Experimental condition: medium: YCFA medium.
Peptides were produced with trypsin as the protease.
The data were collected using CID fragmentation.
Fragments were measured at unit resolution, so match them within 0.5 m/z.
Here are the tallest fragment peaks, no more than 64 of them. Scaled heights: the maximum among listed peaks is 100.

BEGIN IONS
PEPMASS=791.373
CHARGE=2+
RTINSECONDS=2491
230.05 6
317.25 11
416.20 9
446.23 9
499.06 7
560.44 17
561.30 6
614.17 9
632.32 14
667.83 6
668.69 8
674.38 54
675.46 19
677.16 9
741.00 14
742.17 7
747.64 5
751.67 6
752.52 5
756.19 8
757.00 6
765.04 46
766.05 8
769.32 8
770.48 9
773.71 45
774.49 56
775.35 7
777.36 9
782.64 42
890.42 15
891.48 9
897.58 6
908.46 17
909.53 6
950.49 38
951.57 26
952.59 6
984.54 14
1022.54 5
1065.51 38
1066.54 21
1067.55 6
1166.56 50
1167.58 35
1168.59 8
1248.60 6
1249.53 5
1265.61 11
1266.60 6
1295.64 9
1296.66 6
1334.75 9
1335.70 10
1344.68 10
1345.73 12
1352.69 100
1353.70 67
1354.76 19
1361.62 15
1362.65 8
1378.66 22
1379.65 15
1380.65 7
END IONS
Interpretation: TQGETDYLNNEIGK [confident]
Modifications: none | Chemical formula: C66H104N18O27 | Bond coverage: 11 of 13 | Protein match: Xylulose kinase (xylB, A0A1M5ZXK1) | Stretches of unproven order: Y7-L8, G13-K14
Peak assignments:
  1352.69 y12
  1353.70 y12+i
  674.38 y6
  1166.56 y10
  782.64 p-18(2+)
  950.49 y8
  1065.51 y9
  1167.58 y10+i
  951.57 y8+i
  1378.66 b12
  1066.54 y9+i
  675.46 y6+i
  908.46 b8
  560.44 y5
  1361.62 b12-17
  890.42 b8-18
  1379.65 b12+i
  741.00 y13(2+)
  632.32 b6
  317.25 y3
  1265.61 b11
  1335.70 y12-17
  416.20 b4
  614.17 b6-18
  677.16 y12(2+)
  446.23 y4
  1334.75 y12-18
  777.36 b7-18
  1295.64 y11
  891.48 b8-18+i
  770.48 y7-17
  769.32 y7-18
  1362.65 b12-17+i
  230.05 b2
  1296.66 y11+i
  909.53 b8+i
  1266.60 b11+i
  1248.60 b11-17
  561.30 y5+i
  667.83 y12-18(2+)
  1022.54 b9
  1249.53 b11-17+i